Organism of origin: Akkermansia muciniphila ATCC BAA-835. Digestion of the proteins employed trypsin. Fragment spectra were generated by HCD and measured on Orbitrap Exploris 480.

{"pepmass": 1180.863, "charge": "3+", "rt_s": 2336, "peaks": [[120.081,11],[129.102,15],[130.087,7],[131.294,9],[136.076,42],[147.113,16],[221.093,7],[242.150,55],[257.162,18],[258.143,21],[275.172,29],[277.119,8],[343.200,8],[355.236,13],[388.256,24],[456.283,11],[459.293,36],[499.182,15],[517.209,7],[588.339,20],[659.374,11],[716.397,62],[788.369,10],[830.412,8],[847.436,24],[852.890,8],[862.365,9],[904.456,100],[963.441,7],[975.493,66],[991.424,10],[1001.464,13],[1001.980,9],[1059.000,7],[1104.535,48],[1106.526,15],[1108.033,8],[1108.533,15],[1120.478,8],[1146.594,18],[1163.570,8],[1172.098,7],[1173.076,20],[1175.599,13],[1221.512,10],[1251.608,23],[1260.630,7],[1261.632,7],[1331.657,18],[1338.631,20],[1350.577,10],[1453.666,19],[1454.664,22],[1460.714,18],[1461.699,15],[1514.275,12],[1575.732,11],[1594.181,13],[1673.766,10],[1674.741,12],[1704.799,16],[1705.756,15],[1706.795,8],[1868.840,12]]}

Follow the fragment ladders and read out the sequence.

The neutral mass calculated from the precursor m/z 1180.863 and charge 3+ is 3539.567 Da.

From a start of water plus a proton (19.018), the y ions read from the C-terminal end:
y1 147.113: +128.095 = K
y2 275.172: +128.059 = Q
y3 388.256: +113.084 = L/I
y4 459.293: +71.037 = A
y5 588.339: +129.046 = E
y6 659.374: +71.035 = A
y7 716.397: +57.023 = G
y8 847.436: +131.039 = M
y9 904.456: +57.020 = G
y10 975.493: +71.037 = A
y11 1104.535: +129.042 = E
y12 1251.608: +147.073 = F
y13 1338.631: +87.023 = S
y14 1453.666: +115.035 = D
y16 1673.766: +220.100 = a mass that would fit G + Y
Delta (MH+ - last y): 1866.81 = a stretch of undetermined residues

From the N-terminus, the b series, with one proton (1.007) as its origin:
b? 242.150: +241.143 = a mass that would fit L/I + Q
b? 355.236: +113.086 = L/I
b? 456.283: +101.047 = T
b? 1146.594: +690.311 = a stretch of undetermined residues
b? 1260.630: +114.036 = N
b? 1331.657: +71.027 = A
b? 1460.714: +129.057 = E
b? 1575.732: +115.018 = D

Between the cleavages of b 1575.732 and y 1673.766, by the precursor mass: 292.08 = a stretch of undetermined residues

Combined: {241.143}LT{690.311}NAED{292.08}{220.100}DSFEAGMGAEALQK. These steps give only the mass of each gap. I and L are not distinguished.

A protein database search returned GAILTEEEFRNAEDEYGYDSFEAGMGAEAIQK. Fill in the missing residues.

GAI weighs 241.143, for the gap of 241.143.
EEEFR weighs 690.297, for the gap of 690.311.
EY weighs 292.106, for the gap of 292.08.
GY weighs 220.085, for the gap of 220.100.
Its calculated mass is 3539.567 Da, and the precursor gives 3539.567.

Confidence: confident, 99%
Ions assigned: {"147.113": "y1", "275.172": "y2", "388.256": "y3", "459.293": "y4", "588.339": "y5", "659.374": "y6", "716.397": "y7", "847.436": "y8", "904.456": "y9", "975.493": "y10", "1104.535": "y11", "1251.608": "y12", "1338.631": "y13", "1453.666": "y14", "1673.766": "y16", "242.150": "b3", "355.236": "b4", "456.283": "b5", "1146.594": "b10", "1260.630": "b11", "1331.657": "b12", "1460.714": "b13", "1575.732": "b14", "788.369": "b14²⁺", "852.890": "b15²⁺", "129.102": "y1-H2O", "130.087": "y1-NH3", "257.162": "y2-H2O", "258.143": "y2-NH3", "830.412": "y8-NH3", "221.093": "int YG", "277.119": "int EF", "499.182": "int YGYD", "120.081": "imm(F)", "136.076": "imm(Y)", "1261.632": "b11+i", "1454.664": "y14+i"}